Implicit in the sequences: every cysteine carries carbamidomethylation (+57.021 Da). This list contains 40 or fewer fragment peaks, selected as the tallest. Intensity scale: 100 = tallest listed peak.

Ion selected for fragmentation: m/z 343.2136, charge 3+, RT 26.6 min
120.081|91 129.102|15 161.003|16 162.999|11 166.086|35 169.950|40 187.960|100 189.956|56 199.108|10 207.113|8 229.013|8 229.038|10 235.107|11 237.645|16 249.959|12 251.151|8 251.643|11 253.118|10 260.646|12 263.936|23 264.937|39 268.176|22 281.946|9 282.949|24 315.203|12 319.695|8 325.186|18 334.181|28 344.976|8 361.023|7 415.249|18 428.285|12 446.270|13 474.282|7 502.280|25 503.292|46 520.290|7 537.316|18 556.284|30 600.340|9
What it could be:
* KVVTPGASRL [strong, 90%]
PTMs: none
Calculated monoisotopic mass: 1026.6186 Da
Error: +0.4 ppm
Matched intensity: 9%
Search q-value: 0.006
Protein's organism: Homo sapiens
Order taken from the database: K1-T4, A7-L10
Peak identities:
120.081|91[unassigned] 129.102|15[unassigned] 161.003|16[unassigned] 162.999|11[unassigned] 166.086|35[unassigned] 169.950|40[unassigned] 187.960|100[unassigned] 189.956|56[unassigned] 199.108|10[unassigned] 207.113|8[unassigned] 229.013|8[unassigned] 229.038|10[unassigned] 235.107|11[unassigned] 237.645|16[unassigned] 249.959|12[unassigned] 251.151|8[unassigned] 251.643|11[unassigned] 253.118|10[unassigned] 260.646|12[unassigned] 263.936|23[unassigned] 264.937|39[unassigned] 268.176|22[unassigned] 281.946|9[unassigned] 282.949|24[unassigned] 315.203|12[unassigned] 319.695|8[unassigned] 325.186|18[unassigned] 334.181|28[unassigned] 344.976|8[unassigned] 361.023|7[unassigned] 415.249|18[unassigned] 428.285|12[b4] 446.270|13[y4] 474.282|7[unassigned] 502.280|25[unassigned] 503.292|46[y5] 520.290|7[unassigned] 537.316|18[unassigned] 556.284|30[unassigned] 600.340|9[y6]

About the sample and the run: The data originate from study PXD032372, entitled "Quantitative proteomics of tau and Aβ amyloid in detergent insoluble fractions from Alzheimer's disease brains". Biological source: Homo sapiens. Recorded for this sample: material: frontal cortex; clinical group: Alzheimer's disease. Proteolytic enzyme: Lys-N. The fragmentation method was HCD, and the measurements were made on Orbitrap Eclipse.